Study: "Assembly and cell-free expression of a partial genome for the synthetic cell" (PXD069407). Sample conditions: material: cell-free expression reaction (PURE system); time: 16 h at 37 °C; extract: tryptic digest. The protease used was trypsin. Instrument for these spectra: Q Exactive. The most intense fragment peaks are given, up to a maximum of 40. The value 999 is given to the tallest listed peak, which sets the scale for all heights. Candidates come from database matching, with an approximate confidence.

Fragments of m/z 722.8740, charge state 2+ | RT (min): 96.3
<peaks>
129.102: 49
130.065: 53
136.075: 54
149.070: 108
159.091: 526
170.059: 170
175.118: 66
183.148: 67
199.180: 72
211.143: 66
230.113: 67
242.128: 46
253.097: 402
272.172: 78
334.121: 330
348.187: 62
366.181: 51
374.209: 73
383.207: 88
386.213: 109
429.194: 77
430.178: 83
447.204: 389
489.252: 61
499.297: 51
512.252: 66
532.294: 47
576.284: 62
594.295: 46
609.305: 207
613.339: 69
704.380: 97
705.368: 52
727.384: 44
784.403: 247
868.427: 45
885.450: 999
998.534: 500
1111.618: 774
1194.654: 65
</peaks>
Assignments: 175.118 [y1 +R] | 272.172 [y2 +P] | 386.213 [y3 +N] | 499.297 [y4 +L] | 613.339 [y5 +N] | 727.384 [y6 +N] | 784.403 [y7 +G] | 885.450 [y8 +T] | 998.534 [y9 +I] | 1111.618 [y10 +L] | 334.121 [b2 +WM[Oxidation]] | 447.204 [b3 +L] | 868.427 [y8-NH3] | 1194.654 [y11-CH4SO] | 383.207 [b3-CH4SO] | 429.194 [b3-H2O] | 374.209 [int. M[Oxidation]LI] | 159.091 [imm(W)]
Best match: WM[Oxidation]LITGNNLNPR
Assignment confidence: 99%
Modified residues: oxidation on M2
Precursor mass error: +2.9 ppm
Backbone bonds with an ion: 10 of 11
Neutral mass: 1443.733 Da
Residues the ladder does not order: W1-M2